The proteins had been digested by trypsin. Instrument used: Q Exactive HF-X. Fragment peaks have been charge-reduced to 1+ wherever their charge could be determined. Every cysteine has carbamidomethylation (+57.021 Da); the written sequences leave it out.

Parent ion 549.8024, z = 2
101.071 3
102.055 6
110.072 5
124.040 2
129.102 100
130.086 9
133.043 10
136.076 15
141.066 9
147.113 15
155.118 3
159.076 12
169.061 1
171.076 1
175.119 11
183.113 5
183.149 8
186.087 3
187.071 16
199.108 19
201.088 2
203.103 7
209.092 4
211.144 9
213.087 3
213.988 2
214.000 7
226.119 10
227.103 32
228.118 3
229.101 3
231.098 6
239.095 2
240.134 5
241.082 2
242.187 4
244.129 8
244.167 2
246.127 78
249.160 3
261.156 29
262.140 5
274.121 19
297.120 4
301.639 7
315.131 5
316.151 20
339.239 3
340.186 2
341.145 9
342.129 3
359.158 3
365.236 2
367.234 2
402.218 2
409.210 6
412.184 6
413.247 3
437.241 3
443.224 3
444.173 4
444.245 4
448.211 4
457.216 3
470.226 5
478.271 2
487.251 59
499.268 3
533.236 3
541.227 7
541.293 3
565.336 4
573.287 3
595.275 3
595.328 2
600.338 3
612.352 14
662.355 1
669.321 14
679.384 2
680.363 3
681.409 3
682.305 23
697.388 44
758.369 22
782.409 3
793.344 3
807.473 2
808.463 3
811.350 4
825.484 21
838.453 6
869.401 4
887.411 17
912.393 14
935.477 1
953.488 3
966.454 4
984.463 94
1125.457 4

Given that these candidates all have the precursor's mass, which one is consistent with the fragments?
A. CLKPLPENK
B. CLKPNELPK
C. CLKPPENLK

Candidate A: CLKPLPENK.

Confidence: confident, 99%
Peak identities:
102.055 immonium E
129.102 y1-H2O
130.086 y1-NH3
133.043 a1
147.113 y1
244.129 y4++
246.127 a2
261.156 y2
274.121 b2
339.239 internal-LKP
340.186 y6-H2O++
341.145 internal-PEN
402.218 b3
413.247 y7++
437.241 internal-PLPE
470.226 y4-NH3
487.251 y4
499.268 b4
541.293 prec-NH3++
595.328 b5-NH3
600.338 y5
612.352 b5
679.384 y6-H2O
680.363 y6-NH3
697.388 y6
807.473 y7-H2O
808.463 y7-NH3
825.484 y7
838.453 b7
935.477 b8-NH3